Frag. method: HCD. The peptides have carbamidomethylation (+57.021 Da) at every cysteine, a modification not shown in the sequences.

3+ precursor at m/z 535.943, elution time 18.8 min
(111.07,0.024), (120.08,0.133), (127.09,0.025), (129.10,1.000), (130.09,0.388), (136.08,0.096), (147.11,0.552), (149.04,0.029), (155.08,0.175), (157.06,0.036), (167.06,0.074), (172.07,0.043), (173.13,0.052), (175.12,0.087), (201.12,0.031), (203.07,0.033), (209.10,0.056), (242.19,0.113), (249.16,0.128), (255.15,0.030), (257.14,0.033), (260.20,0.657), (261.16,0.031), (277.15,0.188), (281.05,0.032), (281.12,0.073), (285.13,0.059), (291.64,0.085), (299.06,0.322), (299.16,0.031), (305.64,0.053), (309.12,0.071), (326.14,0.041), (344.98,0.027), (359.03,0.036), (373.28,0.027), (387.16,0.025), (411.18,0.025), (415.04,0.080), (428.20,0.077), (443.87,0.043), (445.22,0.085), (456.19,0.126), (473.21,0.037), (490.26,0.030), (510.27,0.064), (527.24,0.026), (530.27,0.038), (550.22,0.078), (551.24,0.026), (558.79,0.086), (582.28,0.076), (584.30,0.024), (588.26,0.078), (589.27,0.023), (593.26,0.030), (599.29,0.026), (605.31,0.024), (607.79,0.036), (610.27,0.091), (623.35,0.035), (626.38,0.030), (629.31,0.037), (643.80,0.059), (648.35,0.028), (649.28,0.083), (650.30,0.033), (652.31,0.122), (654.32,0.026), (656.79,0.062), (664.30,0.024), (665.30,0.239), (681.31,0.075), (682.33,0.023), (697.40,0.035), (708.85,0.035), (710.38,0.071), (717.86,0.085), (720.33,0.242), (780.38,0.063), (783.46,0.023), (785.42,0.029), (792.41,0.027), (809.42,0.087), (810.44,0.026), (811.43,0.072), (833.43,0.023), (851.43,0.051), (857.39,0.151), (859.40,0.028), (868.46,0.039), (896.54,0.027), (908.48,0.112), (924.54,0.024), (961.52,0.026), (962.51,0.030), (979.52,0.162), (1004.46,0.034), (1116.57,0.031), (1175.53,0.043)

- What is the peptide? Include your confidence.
  #1 (+43.01)-KGNFHAVYRDDLK (prob. 99%)

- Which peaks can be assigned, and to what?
  147.11 -> y1 +K, 260.20 -> y2 +L, 809.42 -> y6, 908.48 -> y7 +V, 979.52 -> y8 +A, 490.26 -> y8 2+, 717.86 -> y12 2+, 1116.57 -> b9, 558.79 -> b9 2+, 129.10 -> y1-H2O, 130.09 -> y1-NH3, 242.19 -> y2-H2O, 708.85 -> y12-H2O 2+, 326.14 -> b3-NH3, 473.21 -> b4-NH3, 610.27 -> b5-NH3, 305.64 -> b5-NH3 2+, 681.31 -> b6-NH3, 780.38 -> b7-NH3, 607.79 -> b10-NH3 2+, 665.30 -> b11-NH3 2+, 530.27 -> parent-NH3 3+, 387.16 -> int RDD, 120.08 -> imm F, 136.08 -> imm Y

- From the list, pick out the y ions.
  y1, y2, y6, y7, y8 and y12.

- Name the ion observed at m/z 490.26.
  The peak at m/z 490.26 comes from y8 2+, that is, the last 8 residues (AVYRDDLK), charge 2+.

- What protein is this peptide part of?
  Protein S100-A8 (S100A8, P05109), residues 23 to 35.